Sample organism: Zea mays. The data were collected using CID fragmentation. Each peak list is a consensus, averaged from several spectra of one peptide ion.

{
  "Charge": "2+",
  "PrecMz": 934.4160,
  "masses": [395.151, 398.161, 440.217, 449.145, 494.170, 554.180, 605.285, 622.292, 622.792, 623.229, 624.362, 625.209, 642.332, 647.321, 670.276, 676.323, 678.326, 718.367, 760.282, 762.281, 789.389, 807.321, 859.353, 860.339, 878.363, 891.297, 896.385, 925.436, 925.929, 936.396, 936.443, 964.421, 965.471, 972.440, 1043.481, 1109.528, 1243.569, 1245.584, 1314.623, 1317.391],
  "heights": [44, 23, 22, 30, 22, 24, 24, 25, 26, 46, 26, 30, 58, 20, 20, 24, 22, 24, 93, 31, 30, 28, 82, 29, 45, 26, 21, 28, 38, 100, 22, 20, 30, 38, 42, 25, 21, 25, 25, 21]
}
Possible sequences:
1) SGDYMASLALVHC(cam)QC(cam)R	0.90
Formula: C76H122N24O25S3
Intensity explained: 43%
Order not fixed by the main ion series: S1-M5, S7-L8, C13-R16
Matched peaks: 554.180 (b5), 622.292 (y10(2+)), 622.792 (y10(2+)+i), 623.229 (y4), 625.209 (b6), 760.282 (y5), 807.321 (b8-H2O), 859.353 (y6), 878.363 (b9-H2O), 896.385 (b9), 972.440 (y7), 1043.481 (y8), 1243.569 (y10), 1245.584 (b12), 1314.623 (y11)